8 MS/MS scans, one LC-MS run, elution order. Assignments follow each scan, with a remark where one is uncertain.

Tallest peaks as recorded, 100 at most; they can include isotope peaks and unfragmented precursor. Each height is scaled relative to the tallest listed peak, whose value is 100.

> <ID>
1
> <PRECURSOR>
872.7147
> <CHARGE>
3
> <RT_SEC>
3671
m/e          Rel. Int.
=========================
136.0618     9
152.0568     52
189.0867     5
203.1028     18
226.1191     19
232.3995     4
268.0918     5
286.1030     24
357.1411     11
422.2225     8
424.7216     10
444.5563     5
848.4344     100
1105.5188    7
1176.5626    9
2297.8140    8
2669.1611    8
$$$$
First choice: DTSATSQSVNGS(ph)PQAEQPSLESTSK
Estimated probability: 0.30
Next best: DTSATSQS(ph)VNGSPQAEQPSLESTSK (0.05); DTS(ph)ATSQSVNGSPQAEQPSLESTSK (0.05); DTSATS(ph)QSVNGSPQAEQPSLESTSK (0.05)
What each peak is (top candidate):
189.09	a2
203.10	y4-17^2
226.12	internal-PQ
286.10	b3-18
357.14	b4-18
422.22	y4
424.72	y8^2
848.43	y8
1105.52	y10
1176.56	y11

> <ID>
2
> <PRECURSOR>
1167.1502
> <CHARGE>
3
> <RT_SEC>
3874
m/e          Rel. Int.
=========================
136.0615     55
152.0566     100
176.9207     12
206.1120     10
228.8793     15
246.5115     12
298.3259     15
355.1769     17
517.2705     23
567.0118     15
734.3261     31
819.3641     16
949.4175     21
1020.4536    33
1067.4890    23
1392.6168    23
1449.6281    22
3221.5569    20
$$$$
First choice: LQGTSSHSADT(ph)PEASLDSGEGPSGMASQGC(cam)PSASR
Estimated probability: 0.20
Next best: LQGTS(ph)SHSADTPEASLDSGEGPSGMASQGC(cam)PSASR (0.10); LQGTSSHS(ph)ADTPEASLDSGEGPSGMASQGC(cam)PSASR (0.10); LQGTSS(ph)HSADTPEASLDSGEGPSGMASQGC(cam)PSASR (0.10)
What each peak is (top candidate):
517.27	y5
734.33	y7
949.42	y9
1020.45	y10
1067.49	b11-98
1392.62	y14
1449.63	y15

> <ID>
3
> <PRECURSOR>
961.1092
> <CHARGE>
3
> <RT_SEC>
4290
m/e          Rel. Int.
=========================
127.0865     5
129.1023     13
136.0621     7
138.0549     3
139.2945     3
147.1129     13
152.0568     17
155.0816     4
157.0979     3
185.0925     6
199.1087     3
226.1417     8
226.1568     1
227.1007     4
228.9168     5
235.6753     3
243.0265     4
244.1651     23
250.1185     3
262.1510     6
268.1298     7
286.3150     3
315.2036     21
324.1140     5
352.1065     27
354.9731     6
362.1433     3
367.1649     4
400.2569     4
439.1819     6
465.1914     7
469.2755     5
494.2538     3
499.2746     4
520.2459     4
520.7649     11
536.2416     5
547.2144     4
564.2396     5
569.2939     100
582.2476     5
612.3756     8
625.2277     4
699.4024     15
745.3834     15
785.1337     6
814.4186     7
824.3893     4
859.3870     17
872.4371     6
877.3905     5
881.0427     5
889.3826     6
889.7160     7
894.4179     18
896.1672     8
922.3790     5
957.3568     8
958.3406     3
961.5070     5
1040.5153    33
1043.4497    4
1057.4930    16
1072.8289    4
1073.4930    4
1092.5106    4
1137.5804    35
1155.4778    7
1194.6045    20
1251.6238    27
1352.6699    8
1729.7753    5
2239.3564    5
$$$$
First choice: AGPEGTS(ph)PPTPTPSTATGGPPEDSPTVAPK
Estimated probability: 0.65
Next best: AGPEGT(ph)SPPTPTPSTATGGPPEDSPTVAPK (0.10); AGPEGTSPPT(ph)PTPSTATGGPPEDSPTVAPK (0.10)
Species: Homo sapiens
What each peak is (top candidate):
127.09	internal-GP-28
129.10	y1-18
147.11	y1
155.08	internal-GP
157.10	internal-PS-28
185.09	internal-PS
199.11	internal-PT
226.16	y2-18
227.10	internal-PE
244.17	y2
315.20	y3
439.18	internal-PPED
520.76	y10^2
569.29	y11^2
582.25	b7-98
612.38	y6
699.40	y7
814.42	y8
957.36	b10-18
1040.52	y10
1137.58	y11
1155.48	b12-18
1194.60	y12
1251.62	y13
1352.67	y14

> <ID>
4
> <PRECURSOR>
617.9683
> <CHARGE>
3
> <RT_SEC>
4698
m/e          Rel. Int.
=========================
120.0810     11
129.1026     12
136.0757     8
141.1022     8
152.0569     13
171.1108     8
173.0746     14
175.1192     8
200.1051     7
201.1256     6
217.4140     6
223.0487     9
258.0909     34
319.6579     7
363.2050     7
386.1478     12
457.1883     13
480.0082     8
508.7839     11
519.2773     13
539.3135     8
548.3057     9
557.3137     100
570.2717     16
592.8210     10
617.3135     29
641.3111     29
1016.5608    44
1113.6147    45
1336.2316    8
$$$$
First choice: S(ph)MGGAAIAPPTSLVEKDK
Estimated probability: 0.90
Next best: none found
Modified residues: phosphorylation on S1
Precursor error: -1.0 ppm
Species: Homo sapiens
Order not fixed by the main ion series: S1-A8, P10-V14, E15-K18
What each peak is:
129.10	y1-18
258.09	b3-98
386.15	b5-98
457.19	b6-98
508.78	y9^2
519.28	y4
548.31	y10-18^2
557.31	y10^2
570.27	b7-98
641.31	b8-98
1016.56	y9
1113.61	y10

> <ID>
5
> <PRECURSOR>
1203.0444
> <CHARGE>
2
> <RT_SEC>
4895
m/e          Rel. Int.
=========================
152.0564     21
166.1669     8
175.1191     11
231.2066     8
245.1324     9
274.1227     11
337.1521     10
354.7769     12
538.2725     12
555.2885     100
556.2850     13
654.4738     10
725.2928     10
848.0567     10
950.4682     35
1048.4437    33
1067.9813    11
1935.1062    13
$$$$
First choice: LC(cam)QPQSTGSLLGDPAASS(ph)PPGER
Estimated probability: 0.55
Next best: none found
What each peak is:
175.12	y1
274.12	b2
538.27	y5-17
555.29	y5
950.47	y10-98
1048.44	y10

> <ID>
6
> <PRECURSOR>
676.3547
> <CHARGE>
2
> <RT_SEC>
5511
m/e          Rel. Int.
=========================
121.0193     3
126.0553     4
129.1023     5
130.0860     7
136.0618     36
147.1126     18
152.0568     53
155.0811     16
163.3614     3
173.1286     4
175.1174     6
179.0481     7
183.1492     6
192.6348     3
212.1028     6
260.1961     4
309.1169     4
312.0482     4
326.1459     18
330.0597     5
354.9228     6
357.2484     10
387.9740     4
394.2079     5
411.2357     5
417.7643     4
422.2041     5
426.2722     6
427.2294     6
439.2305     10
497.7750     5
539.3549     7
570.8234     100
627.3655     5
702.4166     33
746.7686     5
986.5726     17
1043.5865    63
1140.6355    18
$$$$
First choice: IPGGNIYIS(ph)PLK
Estimated probability: 0.99
Next best: none found
Modified residues: phosphorylation on S9
Precursor error: -0.0 ppm
Species: Homo sapiens
Order not fixed by the main ion series: I1-N5, I6-S9
What each peak is:
129.10	y1-18
130.09	y1-17
147.11	y1
155.08	internal-PG
183.15	a2
212.10	internal-PGG
260.20	y2
326.15	internal-PGGN
357.25	y3
411.24	a5
422.20	b5-17
426.27	y4-98
439.23	b5
539.35	y5-98
570.82	y11-98^2
627.37	parent-98^2
702.42	y6-98
986.57	y9-98
1043.59	y10-98
1140.64	y11-98

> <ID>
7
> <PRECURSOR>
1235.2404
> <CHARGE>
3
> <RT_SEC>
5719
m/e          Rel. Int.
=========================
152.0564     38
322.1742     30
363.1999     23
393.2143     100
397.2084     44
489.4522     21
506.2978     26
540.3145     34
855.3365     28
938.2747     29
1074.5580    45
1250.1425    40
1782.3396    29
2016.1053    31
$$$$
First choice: (pyro)-QLPALDGSLMGPES(ph)PPAQEEEAPVS(ph)PHKKPAPQK
Estimated probability: 0.45
Next best: (pyro)-QLPALDGS(ph)LMGPESPPAQEEEAPVS(ph)PHKKPAPQK (0.10)
What each peak is (top candidate):
322.17	b3
393.21	b4
397.21	internal-PALD
506.30	b5
540.31	y5

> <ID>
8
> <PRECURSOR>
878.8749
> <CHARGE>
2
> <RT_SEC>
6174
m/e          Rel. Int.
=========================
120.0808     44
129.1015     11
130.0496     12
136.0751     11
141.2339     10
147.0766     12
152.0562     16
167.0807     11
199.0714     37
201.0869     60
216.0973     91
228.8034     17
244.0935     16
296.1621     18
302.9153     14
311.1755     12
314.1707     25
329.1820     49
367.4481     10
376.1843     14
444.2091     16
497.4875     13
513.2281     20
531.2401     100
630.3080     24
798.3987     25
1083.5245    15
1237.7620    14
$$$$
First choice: EALFDGGGGGPAVSDLS(ph)Q
Estimated probability: 0.98
Next best: none found
Modified residues: phosphorylation on S17
Precursor error: -0.0 ppm
Species: Homo sapiens
Order not fixed by the main ion series: E1-A2, F4-S17
What each peak is:
120.08	imm(F)
130.05	y1-17
147.08	y1
201.09	b2
216.10	y2-98
296.16	b3-18
314.17	b3
329.18	y3-98
376.18	internal-LFD
444.21	y4-98
531.24	y5-98
630.31	y6-98
798.40	y8-98
1083.52	y13-98

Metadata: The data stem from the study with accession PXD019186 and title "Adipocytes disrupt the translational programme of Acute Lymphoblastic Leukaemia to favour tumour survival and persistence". Taxon: Homo sapiens. The study asks how bone marrow adipocytes change the signalling of acute lymphoblastic leukaemia cells. Nalm-6 cells were co-cultured with 3T3-L1 adipocytes or pre-adipocytes for 24 or 72 h, then profiled by label-free phosphoproteomics. There were two biological replicates per condition, each injected twice. Nalm-6 cells isolated from co-culture, lysed in urea buffer, reduced, alkylated and trypsin digested; desalted on Oasis HLB, phosphopeptides enriched with TiO2; nanoLC (EASY-Spray C18) Q Exactive Plus, data-dependent top-15 HCD. Sample details: strain: Nalm-6; material: leukaemia cells isolated from co-culture; health: acute lymphoblastic leukaemia; medium: RPMI 1640 with 10% FBS; extract: phosphopeptides (TiO2 enrichment). Proteolysis: trypsin.